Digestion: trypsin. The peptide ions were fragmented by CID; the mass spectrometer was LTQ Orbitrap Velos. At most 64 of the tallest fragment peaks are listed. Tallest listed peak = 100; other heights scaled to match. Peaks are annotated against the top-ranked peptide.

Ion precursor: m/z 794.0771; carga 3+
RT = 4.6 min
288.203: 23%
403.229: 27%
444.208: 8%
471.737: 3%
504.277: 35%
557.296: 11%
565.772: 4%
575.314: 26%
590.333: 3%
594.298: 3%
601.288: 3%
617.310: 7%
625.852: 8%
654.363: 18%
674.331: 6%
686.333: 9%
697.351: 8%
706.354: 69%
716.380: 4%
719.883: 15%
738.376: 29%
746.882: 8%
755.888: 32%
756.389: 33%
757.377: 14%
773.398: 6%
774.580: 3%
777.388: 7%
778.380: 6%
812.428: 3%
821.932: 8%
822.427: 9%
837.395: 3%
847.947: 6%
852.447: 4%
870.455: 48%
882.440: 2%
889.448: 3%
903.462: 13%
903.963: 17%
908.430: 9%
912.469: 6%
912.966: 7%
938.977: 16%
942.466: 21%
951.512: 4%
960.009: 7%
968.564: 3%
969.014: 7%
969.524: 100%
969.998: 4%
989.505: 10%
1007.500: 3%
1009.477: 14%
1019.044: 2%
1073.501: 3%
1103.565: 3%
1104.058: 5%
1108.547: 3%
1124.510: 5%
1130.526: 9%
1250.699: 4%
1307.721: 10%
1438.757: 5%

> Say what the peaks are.
288.203 y2, 403.229 y3, 504.277 y4, 575.314 y5, 738.376 y6, 942.466 y8, 471.737 y8++, 1073.501 y9, 1130.526 y10, 565.772 y10++, 601.288 y11++, 706.354 y13++, 755.888 y14++, 812.428 y15++, 847.947 y16++, 912.469 y17++, 969.014 y18++, 444.208 b5, 557.296 b6, 686.333 b7, 757.377 b8, 870.455 b9, 969.524 b10, 1250.699 b13, 1307.721 b14, 1438.757 b15, 777.388 y7-H2O, 697.351 y13-H2O++, 746.882 y14-H2O++, 903.462 y17-H2O++, 903.963 y17-NH3++, 960.009 y18-H2O++, 852.447 b9-H2O, 951.512 b10-H2O, 617.310 internal PLAGMF, 756.389 y14++ M+1, 912.966 y17++ M+1

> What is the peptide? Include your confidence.
- SGAQ[Deamidated]VIEALVPLAGMFGYATDLR (0.90)

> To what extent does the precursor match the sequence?
Calc. m/z 794.0788, error -2.1 ppm.

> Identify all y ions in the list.
y2, y3, y4, y5, y6, y8, y9, y10, y11, y13, y14, y15, y16, y17 and y18.

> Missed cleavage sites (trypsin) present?
None were missed.